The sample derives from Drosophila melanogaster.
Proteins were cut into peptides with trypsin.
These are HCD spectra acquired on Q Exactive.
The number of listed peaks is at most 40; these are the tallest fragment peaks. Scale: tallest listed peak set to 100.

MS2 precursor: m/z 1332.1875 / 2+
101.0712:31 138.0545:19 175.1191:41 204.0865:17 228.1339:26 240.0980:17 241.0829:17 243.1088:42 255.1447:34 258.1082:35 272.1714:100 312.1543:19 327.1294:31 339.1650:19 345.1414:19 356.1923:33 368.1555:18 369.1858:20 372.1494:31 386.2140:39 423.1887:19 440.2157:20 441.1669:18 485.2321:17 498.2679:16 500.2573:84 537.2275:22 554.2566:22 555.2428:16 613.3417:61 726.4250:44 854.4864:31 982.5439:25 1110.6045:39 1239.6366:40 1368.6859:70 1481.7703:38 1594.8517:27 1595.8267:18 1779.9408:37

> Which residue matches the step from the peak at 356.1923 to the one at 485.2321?
They sit 129.0398 apart, and that matches glutamate (E) (residue mass 129.0426).

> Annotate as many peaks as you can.
175.1191: y1, 272.1714: y2, 386.2140: y3, 500.2573: y4, 613.3417: y5, 726.4250: y6, 854.4864: y7, 982.5439: y8, 1110.6045: y9, 1239.6366: y10, 1368.6859: y11, 1481.7703: y12, 1594.8517: y13, 1779.9408: y15, 228.1339: b2, 356.1923: b3, 485.2321: b4, 255.1447: y2-NH3, 369.1858: y3-NH3, 339.1650: b3-NH3, 554.2566: b5-H2O, 555.2428: b5-NH3, 240.0980: internal QE-H2O, 243.1088: internal NQ, 258.1082: internal QE, 327.1294: internal QES-H2O, 345.1414: internal QES, 372.1494: internal NQE, 498.2679: internal QQQL, 101.0712: Imm-Q

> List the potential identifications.
LNQESIAQGQLIEEQQQLINNPR
Conf.: near certain, 99%

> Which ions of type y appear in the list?
y1, y2, y3, y4, y5, y6, y7, y8, y9, y10, y11, y12, y13 and y15.

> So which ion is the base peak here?
m/z 272.1714 corresponds to y2, i.e. the last 2 residues (PR), charge 1+.